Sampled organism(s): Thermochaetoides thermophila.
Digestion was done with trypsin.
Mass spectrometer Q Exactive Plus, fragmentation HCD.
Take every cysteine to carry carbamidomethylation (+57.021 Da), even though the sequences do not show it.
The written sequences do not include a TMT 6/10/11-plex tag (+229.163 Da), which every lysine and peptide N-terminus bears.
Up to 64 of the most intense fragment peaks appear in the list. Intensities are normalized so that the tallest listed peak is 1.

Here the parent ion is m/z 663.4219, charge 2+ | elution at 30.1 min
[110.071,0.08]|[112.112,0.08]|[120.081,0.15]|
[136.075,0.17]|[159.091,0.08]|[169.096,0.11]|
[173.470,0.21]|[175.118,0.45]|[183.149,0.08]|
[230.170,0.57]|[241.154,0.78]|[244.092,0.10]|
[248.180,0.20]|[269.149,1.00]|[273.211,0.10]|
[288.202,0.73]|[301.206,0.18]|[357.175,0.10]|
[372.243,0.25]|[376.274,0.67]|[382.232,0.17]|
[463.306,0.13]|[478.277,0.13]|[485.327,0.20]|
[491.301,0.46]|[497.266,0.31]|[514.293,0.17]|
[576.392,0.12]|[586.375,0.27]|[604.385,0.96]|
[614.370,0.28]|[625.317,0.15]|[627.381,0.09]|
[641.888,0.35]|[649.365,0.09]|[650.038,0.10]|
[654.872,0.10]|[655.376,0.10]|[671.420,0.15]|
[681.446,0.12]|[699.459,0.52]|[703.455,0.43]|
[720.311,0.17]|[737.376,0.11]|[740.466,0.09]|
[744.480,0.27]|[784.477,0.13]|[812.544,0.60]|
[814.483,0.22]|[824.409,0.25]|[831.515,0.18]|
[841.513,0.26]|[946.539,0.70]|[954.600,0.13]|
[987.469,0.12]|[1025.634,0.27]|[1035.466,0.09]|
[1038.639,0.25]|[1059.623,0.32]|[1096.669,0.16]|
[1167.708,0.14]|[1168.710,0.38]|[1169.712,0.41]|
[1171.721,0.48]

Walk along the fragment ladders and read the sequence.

Precursor m/z = 663.4219, charge = 2+, neutral mass = 1324.829 Da.

Start at 19.018 (water plus a proton) and follow the y series from the C-terminus:
y1 175.118: +156.100 = R
y2 288.202: +113.084 = L/I
y4 514.293: +226.091 = possibly E + P
y5 627.381: +113.088 = L/I
y6 740.466: +113.085 = L/I
y7 841.513: +101.047 = T
y8 954.600: +113.087 = L/I
y9 1025.634: +71.034 = A
From the last y ion to the intact peptide (MH+): 300.20 = A with the terminal +229.16

b series read N-terminus first; origin at a proton (1.007):
b1 301.206: +300.199 = A with the terminal +229.16
b2 372.243: +71.037 = A
b3 485.327: +113.084 = L/I
b4 586.375: +101.048 = T
b5 699.459: +113.084 = L/I
b6 812.544: +113.085 = L/I
b8 1038.639: +226.095 = possibly E + P
MH+ minus water minus the last b ion: 269.19 = possibly L/I + R

Result: AALTLL{226.095}LR, incomplete where a mass is shown. Read L as L or I.

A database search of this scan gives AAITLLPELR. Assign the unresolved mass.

PE weighs 226.095, for the gap of 226.095.
Calculated mass 1324.828 Da; observed 1324.829 Da.

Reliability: near certain, 99%
Fragment annotation: 288.20 is y2; 812.54 is b6; 230.17 is tag ion; 699.46 is b5; 175.12 is y1; 497.27 is y4-NH3; 1025.63 is y9; 586.38 is b4; 841.51 is y7; 372.24 is b2; 1038.64 is b8; 485.33 is b3; 301.21 is b1; 514.29 is y4; 954.60 is y8; 681.45 is b5-H2O; 273.21 is a1; 627.38 is y5; 740.47 is y6